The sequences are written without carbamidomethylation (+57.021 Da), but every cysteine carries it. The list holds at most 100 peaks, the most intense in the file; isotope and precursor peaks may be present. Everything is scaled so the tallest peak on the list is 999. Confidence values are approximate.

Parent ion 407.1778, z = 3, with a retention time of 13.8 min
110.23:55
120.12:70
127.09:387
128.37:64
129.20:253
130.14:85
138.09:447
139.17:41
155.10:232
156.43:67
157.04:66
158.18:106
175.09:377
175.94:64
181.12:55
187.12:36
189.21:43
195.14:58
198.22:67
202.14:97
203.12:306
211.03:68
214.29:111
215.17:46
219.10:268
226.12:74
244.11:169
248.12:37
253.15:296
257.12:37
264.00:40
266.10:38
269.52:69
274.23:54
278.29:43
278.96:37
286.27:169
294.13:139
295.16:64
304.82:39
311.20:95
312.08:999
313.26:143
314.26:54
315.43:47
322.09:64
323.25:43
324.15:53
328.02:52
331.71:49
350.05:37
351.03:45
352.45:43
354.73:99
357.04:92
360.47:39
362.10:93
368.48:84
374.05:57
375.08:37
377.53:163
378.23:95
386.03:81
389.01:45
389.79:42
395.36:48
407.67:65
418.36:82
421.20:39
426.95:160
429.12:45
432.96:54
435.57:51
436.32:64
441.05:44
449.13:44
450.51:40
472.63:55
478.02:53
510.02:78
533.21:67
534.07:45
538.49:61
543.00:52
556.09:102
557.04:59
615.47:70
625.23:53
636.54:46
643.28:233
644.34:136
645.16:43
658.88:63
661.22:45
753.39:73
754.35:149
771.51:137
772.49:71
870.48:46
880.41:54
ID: AM(+15.99)MVQSEDHR
Conf.: 85%
Other candidates: AMM(+15.99)VQSEDHR [15%]
PTMs: oxidation on M2
Molecular formula: C47H78N16O18S2
Precursor mass error: -0.5 ppm
Intensity explained: 26%
Bond coverage: 8 of 9
Protein: Serine--glyoxylate aminotransferase (KEC54_10185, A0AAX3WMZ9)
Ions assigned (best match):
y2	312.08
y1	175.09
b2	219.10
y5	643.28
y3 or y7-H2O^2+	426.95
y2-H2O	294.13
y3^2+	214.29
y4	556.09
y6^2+	386.03
y7	870.48
b4	449.13
b3	350.05

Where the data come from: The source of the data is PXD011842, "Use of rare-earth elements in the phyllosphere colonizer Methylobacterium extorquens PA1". The sample was prepared from Methylorubrum extorquens PA1. Sample details: strain: PA1; material: bacterial cells. The digesting enzyme was trypsin. Data were collected with HCD fragmentation on Orbitrap Fusion. Expect fragment mass errors of up to 0.5 m/z.